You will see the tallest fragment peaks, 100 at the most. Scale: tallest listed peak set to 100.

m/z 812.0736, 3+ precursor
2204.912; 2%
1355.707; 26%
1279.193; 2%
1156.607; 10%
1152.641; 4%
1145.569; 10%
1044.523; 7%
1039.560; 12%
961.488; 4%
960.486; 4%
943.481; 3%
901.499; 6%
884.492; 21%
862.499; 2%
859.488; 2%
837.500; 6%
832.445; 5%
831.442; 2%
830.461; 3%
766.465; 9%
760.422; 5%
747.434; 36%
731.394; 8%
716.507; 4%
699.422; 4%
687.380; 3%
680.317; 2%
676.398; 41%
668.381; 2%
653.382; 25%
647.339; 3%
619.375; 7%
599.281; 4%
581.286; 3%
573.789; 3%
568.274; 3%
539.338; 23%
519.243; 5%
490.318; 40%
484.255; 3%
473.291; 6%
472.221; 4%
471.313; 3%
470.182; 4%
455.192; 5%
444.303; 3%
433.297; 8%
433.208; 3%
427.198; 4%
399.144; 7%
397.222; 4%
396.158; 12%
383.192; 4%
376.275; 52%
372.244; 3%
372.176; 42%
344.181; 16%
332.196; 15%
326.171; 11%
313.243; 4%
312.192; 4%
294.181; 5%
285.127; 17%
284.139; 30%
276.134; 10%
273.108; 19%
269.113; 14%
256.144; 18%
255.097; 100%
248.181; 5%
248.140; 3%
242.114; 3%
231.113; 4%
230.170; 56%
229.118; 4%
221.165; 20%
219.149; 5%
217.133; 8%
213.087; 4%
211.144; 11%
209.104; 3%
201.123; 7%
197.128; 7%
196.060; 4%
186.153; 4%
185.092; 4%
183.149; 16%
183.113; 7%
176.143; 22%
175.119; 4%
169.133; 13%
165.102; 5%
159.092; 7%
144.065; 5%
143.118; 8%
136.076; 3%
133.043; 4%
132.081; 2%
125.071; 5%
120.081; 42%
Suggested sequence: (+42.01)-TEVFQFGVEPITC(+57.02)HAWNK(+229.16)
Estimated probability: 0.99
PTMs: acetylation on the N-terminus, carbamidomethylation on C13 and a TMT 6/10/11-plex tag on K18
Chemical formula: C109[13C]4H165N26[15N]O31S
Calculated monoisotopic mass: 2433.1990 Da
Precursor mass error: -0.0 ppm
Backbone bonds with an ion: 12 of 17
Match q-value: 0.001
Precursor neutral mass: 2433.199 Da
Order not shown by the fragments: Q5-E9, P10-I11
Peaks accounted for: 376.28 y1+ | 490.32 y2+ | 676.40 y3+ | 747.43 y4+ | 884.49 y5+ | 1044.52 y6+ | 1145.57 y7+ | 1355.71 y9+ | 144.07 b1+ | 273.11 b2+ | 372.18 b3+ | 519.24 b4+ | 473.29 y2-NH3+ | 255.10 b2-H2O+ | 344.18 a3+ | 183.15 int PI-CO | 201.12 int EV-CO | 209.10 int HA | 211.14 int PI | 229.12 int EV | 248.14 int FQ-CO | 276.13 int FQ | 294.18 int PIT-H2O | 312.19 int PIT | 326.17 int VEP | 383.19 int GVEP | 399.14 int TC(+57.02)H | 433.21 int FGVE | 470.18 int TC(+57.02)HA | 472.22 int PITC(+57.02) | 680.32 int PITC(+57.02)HA | 120.08 immonium F | 133.04 immonium C(cam) | 159.09 immonium W | 230.17 cleaved tag

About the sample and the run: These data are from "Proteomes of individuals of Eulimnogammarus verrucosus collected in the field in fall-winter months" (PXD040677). The sample: organism: Eulimnogammarus verrucosus; material: whole body; setting: lake littoral, field collected. The digestion used trypsin. Mass spectrometer: Q Exactive HF. These are deconvoluted peaks, so an ion of higher charge, the precursor included, can appear at its 1+ m/z.